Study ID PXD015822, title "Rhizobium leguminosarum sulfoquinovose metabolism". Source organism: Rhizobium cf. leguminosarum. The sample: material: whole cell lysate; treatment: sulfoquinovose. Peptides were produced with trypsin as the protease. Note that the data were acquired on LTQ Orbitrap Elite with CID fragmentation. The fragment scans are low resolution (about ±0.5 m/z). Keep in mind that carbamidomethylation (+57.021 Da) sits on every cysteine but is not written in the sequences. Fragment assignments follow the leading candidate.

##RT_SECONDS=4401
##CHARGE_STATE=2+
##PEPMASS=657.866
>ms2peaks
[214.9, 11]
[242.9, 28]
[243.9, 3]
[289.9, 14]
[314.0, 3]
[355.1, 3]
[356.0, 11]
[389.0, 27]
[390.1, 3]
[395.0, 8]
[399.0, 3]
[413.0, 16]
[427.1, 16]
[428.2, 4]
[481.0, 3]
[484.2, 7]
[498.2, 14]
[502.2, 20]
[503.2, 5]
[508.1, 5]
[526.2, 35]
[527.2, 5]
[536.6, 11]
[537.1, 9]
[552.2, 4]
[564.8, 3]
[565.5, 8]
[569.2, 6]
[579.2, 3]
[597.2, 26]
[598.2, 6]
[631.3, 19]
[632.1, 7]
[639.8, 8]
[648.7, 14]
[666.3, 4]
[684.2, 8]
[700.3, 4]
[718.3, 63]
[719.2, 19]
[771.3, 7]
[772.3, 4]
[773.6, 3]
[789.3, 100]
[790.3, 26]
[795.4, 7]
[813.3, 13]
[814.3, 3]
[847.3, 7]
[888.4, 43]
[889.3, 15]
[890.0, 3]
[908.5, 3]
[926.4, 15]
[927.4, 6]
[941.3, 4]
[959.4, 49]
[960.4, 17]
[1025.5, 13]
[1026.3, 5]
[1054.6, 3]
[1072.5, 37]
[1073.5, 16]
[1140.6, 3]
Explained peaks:
a2 214.9
b2 242.9
y2 289.9
b3 356.0
y3 389.0
y3 isotope 390.1
y7^2 395.0
b4 427.1
b4 isotope 428.2
y4-18 484.2
a5 498.2
y4 502.2
y4 isotope 503.2
b5-18 508.1
b5 526.2
b5 isotope 527.2
y10^2 536.6
a6 569.2
b6-18 579.2
b6 597.2
b6 isotope 598.2
y5 631.3
p-18^2 648.7
b7-18 666.3
b7 684.2
y6-18 700.3
y6 718.3
y6 isotope 719.2
y7-18 771.3
y7 789.3
y7 isotope 790.3
b8-18 795.4
b8 813.3
b8 isotope 814.3
y8 888.4
y8 isotope 889.3
b9-18 908.5
b9 926.4
b9 isotope 927.4
y9-18 941.3
y9 959.4
y9 isotope 960.4
b10 1025.5
b10 isotope 1026.3
y10 1072.5
y10 isotope 1073.5
Sequences that fit: {"IEIAVASELVDR": "99%"}
PTMs: none | Formula: C57H99N15O20 | Calculated monoisotopic mass: 1313.7191 Da | Explained intensity: 89% | Bond coverage: 9 of 11 | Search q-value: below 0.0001 | Measured neutral mass: 1313.717 Da